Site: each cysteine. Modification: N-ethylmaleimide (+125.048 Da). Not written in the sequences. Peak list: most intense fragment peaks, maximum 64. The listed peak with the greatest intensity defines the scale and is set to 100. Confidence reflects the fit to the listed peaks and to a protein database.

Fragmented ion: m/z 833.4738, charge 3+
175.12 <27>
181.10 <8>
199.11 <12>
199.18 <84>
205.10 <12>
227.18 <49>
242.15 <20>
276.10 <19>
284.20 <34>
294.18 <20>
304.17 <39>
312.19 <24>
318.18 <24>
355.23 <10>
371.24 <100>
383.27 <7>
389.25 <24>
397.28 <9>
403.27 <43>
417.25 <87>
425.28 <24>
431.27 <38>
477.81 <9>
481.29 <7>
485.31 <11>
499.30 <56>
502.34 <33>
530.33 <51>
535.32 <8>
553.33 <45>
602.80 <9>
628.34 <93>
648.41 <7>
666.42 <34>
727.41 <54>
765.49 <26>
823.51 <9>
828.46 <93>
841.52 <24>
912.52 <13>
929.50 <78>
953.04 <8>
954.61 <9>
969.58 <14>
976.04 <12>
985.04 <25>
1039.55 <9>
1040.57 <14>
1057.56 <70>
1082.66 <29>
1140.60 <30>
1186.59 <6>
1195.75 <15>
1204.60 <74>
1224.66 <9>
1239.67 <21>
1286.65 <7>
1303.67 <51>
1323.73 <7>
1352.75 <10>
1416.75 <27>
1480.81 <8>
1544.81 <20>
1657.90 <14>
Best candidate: IIGFVPTILQIVM(ox)QTTVEQPVR
Probability correct: 0.99
Lower-ranked matches: none in contention
Molecular formula: C114H192N28O32S
Calculated mass: 2497.3978 Da
Share of listed intensity explained: 91%
Bond coverage: 17 of 21
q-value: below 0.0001
Protein: GH01576p (msk, Q86NK4)
Neutral mass: 2497.400 Da
Order taken from the database: P6-I8, P20-V21
Fragment assignments:
175.12 → y1
181.10 → int PT-H2O
199.11 → int PT
199.18 → a2
205.10 → int GF
227.18 → b2
242.15 → int LQ
276.10 → int M(ox)Q
284.20 → b3
294.18 → int PTI-H2O
304.17 → int GFV
312.19 → int PTI
318.18 → int IGF
355.23 → int ILQ
371.24 → y3
403.27 → a4
417.25 → int IGFV
425.28 → int PTIL
431.27 → b4
481.29 → y4-H2O
499.30 → y4
502.34 → a5
530.33 → b5
553.33 → int PTILQ
602.80 → y10^2+
628.34 → y5
666.42 → int PTILQI
727.41 → y6
823.51 → b8-H2O
828.46 → y7
841.52 → b8
929.50 → y8
953.04 → y17-CH4SO^2+
954.61 → b9
976.04 → y17-H2O^2+
985.04 → y17^2+
1039.55 → y9-H2O
1057.56 → y9
1082.66 → b10
1140.60 → y10-CH4SO
1186.59 → y10-H2O
1195.75 → b11
1204.60 → y10
1239.67 → y11-CH4SO
1303.67 → y11
1352.75 → y12-CH4SO
1416.75 → y12
1480.81 → y13-CH4SO
1544.81 → y13
1657.90 → y14

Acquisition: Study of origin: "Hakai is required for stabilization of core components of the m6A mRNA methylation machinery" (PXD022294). Biological source: Drosophila melanogaster. Sample details: strain: S2R+; material: cells; genotype: control knockdown (lacZ dsRNA). For digestion, trypsin was used. These are HCD spectra acquired on Q Exactive Plus.